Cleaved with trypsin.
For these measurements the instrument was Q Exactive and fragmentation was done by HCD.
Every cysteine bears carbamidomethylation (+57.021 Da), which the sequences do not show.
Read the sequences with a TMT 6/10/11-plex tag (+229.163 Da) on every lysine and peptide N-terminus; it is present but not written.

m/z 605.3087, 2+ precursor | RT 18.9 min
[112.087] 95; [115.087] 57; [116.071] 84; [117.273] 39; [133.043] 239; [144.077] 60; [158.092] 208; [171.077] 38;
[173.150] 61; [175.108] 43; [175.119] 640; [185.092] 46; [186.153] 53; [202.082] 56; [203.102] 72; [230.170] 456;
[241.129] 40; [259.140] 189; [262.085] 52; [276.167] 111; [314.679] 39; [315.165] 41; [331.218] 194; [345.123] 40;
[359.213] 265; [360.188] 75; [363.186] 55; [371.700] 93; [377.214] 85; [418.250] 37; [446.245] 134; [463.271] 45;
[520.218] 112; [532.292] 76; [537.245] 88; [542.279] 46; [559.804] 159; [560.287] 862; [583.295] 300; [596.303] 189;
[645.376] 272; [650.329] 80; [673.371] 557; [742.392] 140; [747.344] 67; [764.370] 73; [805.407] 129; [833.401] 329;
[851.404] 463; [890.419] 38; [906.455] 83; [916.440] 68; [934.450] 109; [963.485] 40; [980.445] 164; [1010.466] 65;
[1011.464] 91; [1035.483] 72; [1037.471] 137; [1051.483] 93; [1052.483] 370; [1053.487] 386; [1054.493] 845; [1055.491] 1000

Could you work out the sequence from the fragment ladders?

The precursor at m/z 605.3087, charge 2+, has a neutral mass of 1208.603 Da.

The y series is read from the C-terminus and starts from water plus a proton (19.018):
y1 175.119: +156.101 = R
y2 276.167: +101.048 = T
y3 377.214: +101.047 = T
y4 537.245: +160.031 = C(+57.02)
y5 650.329: +113.084 = L/I
y6 764.370: +114.041 = N
y7 851.404: +87.034 = S
From the last y ion to the whole peptide (MH+): 358.21 = E with the terminal +229.16

The b ladder begins at 1.007 (a proton) and is read from the N-terminus:
b1 359.213: +358.206 = E with the terminal +229.16
b2 446.245: +87.032 = S
b3 560.287: +114.042 = N
b4 673.371: +113.084 = L/I
b5 833.401: +160.030 = C(+57.02)
b6 934.450: +101.049 = T
Spacing between the final b ion and MH+ minus water: 257.15 = possibly R + T (order not shown)

Answer: the peptide is ESNICTTR, with calculated mass 1208.602 Da. The mass differences alone cannot distinguish L from I.

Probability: 99%
Labelled peaks: 112.087 -> immonium R-NH3, 133.043 -> immonium C(cam), 158.092 -> y1-NH3, 175.108 -> internal TT-CO, 175.119 -> y1, 185.092 -> internal TT-H2O, 202.082 -> internal SN, 203.102 -> internal TT, 230.170 -> cleaved tag, 259.140 -> y2-NH3, 262.085 -> internal CT, 276.167 -> y2, 315.165 -> internal SNI, 331.218 -> a1, 359.213 -> b1, 360.188 -> y3-NH3, 377.214 -> y3, 418.250 -> a2, 446.245 -> b2, 520.218 -> y4-NH3, 532.292 -> a3, 537.245 -> y4, 542.279 -> b3-H2O, 560.287 -> b3, 596.303 -> precursor-H2O²⁺, 645.376 -> a4, 650.329 -> y5, 673.371 -> b4, 747.344 -> y6-NH3, 764.370 -> y6, 805.407 -> a5, 833.401 -> b5, 851.404 -> y7, 906.455 -> a6, 916.440 -> b6-H2O, 934.450 -> b6